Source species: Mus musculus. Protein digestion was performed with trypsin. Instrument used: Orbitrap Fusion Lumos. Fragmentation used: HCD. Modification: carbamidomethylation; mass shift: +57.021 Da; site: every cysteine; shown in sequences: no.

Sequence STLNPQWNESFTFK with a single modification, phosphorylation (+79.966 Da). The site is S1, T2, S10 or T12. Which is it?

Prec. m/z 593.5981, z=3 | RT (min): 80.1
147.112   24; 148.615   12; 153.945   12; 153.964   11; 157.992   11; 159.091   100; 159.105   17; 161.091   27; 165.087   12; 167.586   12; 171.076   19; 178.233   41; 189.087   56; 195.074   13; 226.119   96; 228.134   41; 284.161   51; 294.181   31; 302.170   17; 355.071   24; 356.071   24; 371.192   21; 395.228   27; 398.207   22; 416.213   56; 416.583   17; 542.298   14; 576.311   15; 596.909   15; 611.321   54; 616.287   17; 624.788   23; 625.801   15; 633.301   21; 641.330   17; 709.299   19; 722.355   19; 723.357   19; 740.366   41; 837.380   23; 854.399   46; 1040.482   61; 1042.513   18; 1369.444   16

The modification lies on S10, hence STLNPQWNES(+79.97)FTFK. Ion evidence (y3 at 395.228 and y4 at 542.298) fits S10, not T12. The ion evidence from b2 at 189.087, b4 at 416.213 and y5 at 709.299 matches a modified S10 and not a modification on T2. b2 at 189.087, b4 at 416.213 and y5 at 709.299 can be explained by S10 but not by S1.

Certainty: 98%
What each peak is: 159.091 is immonium W, 226.119 is internal PQ, 1040.482 is y8-H3PO4, 189.087 is b2, 416.213 is b4, 611.321 is y5-H3PO4, 284.161 is b3-H2O, 854.399 is y7-H3PO4, 228.134 is internal LN, 740.366 is y6-H3PO4, 294.181 is y2, 161.091 is a2, 395.228 is y3, 147.112 is y1, 837.380 is y13-H2O 2+, 398.207 is b4-H2O, 633.301 is y10-H3PO4 2+, 709.299 is y5, 171.076 is b2-H2O, 302.170 is b3, 641.330 is b6, 542.298 is y4